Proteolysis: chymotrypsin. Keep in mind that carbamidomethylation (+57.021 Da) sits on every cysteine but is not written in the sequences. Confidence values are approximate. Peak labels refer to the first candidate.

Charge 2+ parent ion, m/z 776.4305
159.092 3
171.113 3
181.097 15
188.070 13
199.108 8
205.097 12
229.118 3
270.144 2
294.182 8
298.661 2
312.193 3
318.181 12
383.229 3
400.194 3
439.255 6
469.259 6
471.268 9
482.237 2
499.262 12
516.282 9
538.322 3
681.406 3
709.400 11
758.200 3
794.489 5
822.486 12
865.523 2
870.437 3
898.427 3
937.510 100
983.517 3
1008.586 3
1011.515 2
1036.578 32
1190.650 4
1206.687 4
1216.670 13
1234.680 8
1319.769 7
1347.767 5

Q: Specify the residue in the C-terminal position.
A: Tryptophan, i.e. W.

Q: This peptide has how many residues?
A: 13 residues.

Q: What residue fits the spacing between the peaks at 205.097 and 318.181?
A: Gap: 113.084 | Match: leucine or isoleucine (L/I) | Residue mass: 113.084

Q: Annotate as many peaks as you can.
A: 937.510 -> b8 | 1036.578 -> b9 | 181.097 -> internal-PT-18 | 1216.670 -> b11-18 | 499.262 -> b4 | 822.486 -> b7 | 318.181 -> y2 | 205.097 -> y1 | 709.400 -> b6 | 516.282 -> y4 | 471.268 -> a4 | 294.182 -> internal-PTL-18 | 1234.680 -> b11 | 199.108 -> internal-PT | 1319.769 -> a12 | 469.259 -> b8^2 | 439.255 -> internal-PIID | 794.489 -> a7 | 1347.767 -> b12 | 1206.687 -> a11 | 681.406 -> a6 | 538.322 -> internal-PIIDV | 171.113 -> internal-PT-28 | 312.193 -> internal-PTL | 159.092 -> immonium W | 400.194 -> b3 | 1008.586 -> a9 | 229.118 -> internal-ID | 482.237 -> b4-17

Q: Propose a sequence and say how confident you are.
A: DRQVPIIDVPTLW, confident

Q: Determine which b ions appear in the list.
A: b3, b4, b6, b7, b8, b9, b11 and b12.

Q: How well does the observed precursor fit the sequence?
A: m/z calculated: 776.4301. Resulting error: +0.5 ppm.